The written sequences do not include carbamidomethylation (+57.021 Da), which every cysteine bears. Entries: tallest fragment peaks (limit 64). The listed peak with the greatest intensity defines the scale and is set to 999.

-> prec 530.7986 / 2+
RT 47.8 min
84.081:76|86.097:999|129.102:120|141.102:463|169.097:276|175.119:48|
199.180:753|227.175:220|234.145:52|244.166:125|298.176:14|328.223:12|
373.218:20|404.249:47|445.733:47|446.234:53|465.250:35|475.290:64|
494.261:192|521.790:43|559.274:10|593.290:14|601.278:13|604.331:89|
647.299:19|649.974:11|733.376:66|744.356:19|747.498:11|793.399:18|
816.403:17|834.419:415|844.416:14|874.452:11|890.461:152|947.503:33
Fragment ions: [(234.145, "y2"), (404.249, "y4"), (475.290, "y5"), (604.331, "y6"), (733.376, "y7"), (834.419, "y8"), (947.503, "y9"), (227.175, "b2"), (328.223, "b3"), (129.102, "y1-H2O"), (816.403, "y8-H2O"), (465.250, "y9-H2O++"), (199.180, "a2"), (521.790, "p-H2O++"), (84.081, "K-NH3 immonium"), (86.097, "L/I immonium")]
Best match: IITEEAGLSK
Match confidence: very strong
Modified residues: none; Chemical formula: C46H81N11O17; Precursor mass error: +1.4 ppm; Cleavages seen: 7 of 9; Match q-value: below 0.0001; Neutral mass: 1059.583 Da; Residues the ladder does not order: G7-L8, S9-K10

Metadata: Sample species: Caenorhabditis elegans. Sample conditions: material: whole worms; extract: tryptic digest of worm lysate. The peptides result from digestion with trypsin. Run on Q Exactive.